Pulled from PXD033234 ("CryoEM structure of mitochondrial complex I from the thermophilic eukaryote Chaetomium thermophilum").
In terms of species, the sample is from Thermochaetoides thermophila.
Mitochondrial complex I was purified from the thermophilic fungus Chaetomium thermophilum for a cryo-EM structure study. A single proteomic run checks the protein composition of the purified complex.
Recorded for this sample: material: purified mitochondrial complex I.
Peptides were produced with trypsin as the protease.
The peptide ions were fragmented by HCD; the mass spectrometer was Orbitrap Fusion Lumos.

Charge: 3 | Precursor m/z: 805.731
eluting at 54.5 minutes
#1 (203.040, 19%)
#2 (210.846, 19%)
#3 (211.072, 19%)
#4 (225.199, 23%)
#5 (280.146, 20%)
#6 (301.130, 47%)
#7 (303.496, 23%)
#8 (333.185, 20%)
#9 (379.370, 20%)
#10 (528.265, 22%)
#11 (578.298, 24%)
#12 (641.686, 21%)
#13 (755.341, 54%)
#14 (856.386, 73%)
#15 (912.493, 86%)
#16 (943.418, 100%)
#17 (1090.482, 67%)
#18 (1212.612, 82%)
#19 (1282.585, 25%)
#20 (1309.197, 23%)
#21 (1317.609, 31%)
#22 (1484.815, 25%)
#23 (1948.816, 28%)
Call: APVLGGNFGVWGGLFSTYDC[Carbamidomethyl]AVK, highly likely, 90%
Chemical formula: C112H163N27O31S
Monoisotopic mass: 2414.1729 Da
Explained intensity: 62%
Source protein: Uncharacterized protein (CTHT_0041650, G0SAB2)
Organism: Chaetomium thermophilum
Residues the ladder does not order: A1-V10, Y18-K23
Marked peaks: {"int. WGG": 301.13, "y6": 755.34, "y7": 856.39, "b10": 912.49, "y8": 943.42, "y9": 1090.48, "b13": 1212.61, "y12": 1317.61}